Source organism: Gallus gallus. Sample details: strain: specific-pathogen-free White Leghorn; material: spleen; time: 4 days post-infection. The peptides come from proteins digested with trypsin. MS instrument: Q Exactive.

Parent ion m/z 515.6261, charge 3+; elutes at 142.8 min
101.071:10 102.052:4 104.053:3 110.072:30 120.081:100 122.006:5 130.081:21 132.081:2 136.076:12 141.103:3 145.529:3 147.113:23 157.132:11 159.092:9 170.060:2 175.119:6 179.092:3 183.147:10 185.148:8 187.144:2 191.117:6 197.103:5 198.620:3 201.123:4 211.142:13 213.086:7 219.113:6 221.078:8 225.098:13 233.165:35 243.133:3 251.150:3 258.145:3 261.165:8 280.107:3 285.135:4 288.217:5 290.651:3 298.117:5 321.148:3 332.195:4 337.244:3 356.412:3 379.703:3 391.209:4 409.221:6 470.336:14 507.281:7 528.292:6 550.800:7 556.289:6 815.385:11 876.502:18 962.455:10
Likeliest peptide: LFALSHFMQPLLK - 99%
Error: -1.3 ppm
Share of listed intensity explained: 60%
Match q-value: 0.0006
Precursor neutral mass: 1543.856 Da
Order not fixed by the main ion series: L1-F2, F7-Q9
Ion assignments: 101.071 -> Q immonium, 104.053 -> M immonium, 110.072 -> H immonium, 120.081 -> F immonium, 147.113 -> y1, 187.144 -> y3++, 191.117 -> internal FA-CO, 197.103 -> internal SH-CO, 201.123 -> internal LS, 219.113 -> internal FA, 225.098 -> internal SH, 233.165 -> a2, 261.165 -> b2, 285.135 -> internal HF, 332.195 -> b3, 409.221 -> internal ALSH, 470.336 -> y4, 507.281 -> y8++, 550.800 -> y9++, 876.502 -> y7